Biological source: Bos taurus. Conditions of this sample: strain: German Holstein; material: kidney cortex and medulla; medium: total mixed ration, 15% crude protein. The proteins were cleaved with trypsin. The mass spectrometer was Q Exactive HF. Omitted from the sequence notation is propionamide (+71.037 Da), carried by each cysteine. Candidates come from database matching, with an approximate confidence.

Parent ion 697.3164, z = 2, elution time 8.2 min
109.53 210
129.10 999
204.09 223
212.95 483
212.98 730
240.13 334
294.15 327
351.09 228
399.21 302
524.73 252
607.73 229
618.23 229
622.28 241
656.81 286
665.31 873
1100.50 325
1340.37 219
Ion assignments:
y1-H2O 129.10
b2-H2O 240.13
y2 294.15
y6 622.28
precursor-CH4SO^2 665.31
b11 1100.50
Rank 1: KEEEGQAGAAEM[Oxidation]K
Confidence: 60%
Could also be: nothing close